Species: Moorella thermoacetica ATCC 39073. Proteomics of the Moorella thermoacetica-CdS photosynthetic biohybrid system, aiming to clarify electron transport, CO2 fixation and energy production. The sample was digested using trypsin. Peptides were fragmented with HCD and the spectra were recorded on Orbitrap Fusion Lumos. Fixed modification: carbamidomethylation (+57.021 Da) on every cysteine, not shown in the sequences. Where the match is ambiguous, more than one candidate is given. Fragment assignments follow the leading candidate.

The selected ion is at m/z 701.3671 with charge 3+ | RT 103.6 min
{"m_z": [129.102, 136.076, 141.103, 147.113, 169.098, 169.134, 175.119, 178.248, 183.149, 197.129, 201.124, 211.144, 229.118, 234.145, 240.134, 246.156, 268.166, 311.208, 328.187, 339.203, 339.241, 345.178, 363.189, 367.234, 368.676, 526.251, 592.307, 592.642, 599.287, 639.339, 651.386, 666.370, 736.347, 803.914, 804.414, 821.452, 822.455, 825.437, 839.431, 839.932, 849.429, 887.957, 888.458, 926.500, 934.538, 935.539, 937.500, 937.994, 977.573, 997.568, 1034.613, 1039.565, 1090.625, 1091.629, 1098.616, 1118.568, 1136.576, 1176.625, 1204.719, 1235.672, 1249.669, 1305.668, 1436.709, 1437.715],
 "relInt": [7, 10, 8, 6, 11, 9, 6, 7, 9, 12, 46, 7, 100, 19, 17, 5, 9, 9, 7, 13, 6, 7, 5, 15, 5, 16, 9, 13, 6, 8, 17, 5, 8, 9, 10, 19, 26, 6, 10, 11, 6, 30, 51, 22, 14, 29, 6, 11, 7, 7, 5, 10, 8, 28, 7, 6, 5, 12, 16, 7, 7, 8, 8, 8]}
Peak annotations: y1 +K 147.113; y2 +S 234.145; y3 +E 363.189; y4 +Y 526.251; y5 +I 639.339; y7 +SV 825.437; y9 +LT 1039.565; y11 +EH 1305.668; y12 +M 1436.709; y14²⁺ +AV 803.914; y15²⁺ +A 839.431; y16²⁺ +P 887.957; y16³⁺ 592.307; y17²⁺ +V 937.500; b2 +VE 229.118; b3 +V 328.187; y1-H2O 129.102; y3-H2O 345.178; a2 201.124; PA-CO internal 141.103; PA internal 169.098; VP-CO internal 169.134; VP internal 197.129; PAA internal 240.134; VPA internal 268.166; VPAA internal 339.203; PAAVME internal 599.287; immonium Y 136.076; y16³⁺ isotope 592.642; y14²⁺ isotope 804.414; y15²⁺ isotope 839.932; y16²⁺ isotope 888.458; y17²⁺ isotope 937.994; y12 isotope 1437.715
Interpretation: VEVPAAVMEHLTSVIYESK, probability 99%
Modifications: none; Bonds covered: 13 of 18; Measured neutral mass: 2101.079 Da; Order not shown by the fragments: V1-E2, A6-V7, E9-H10, L11-T12, S13-V14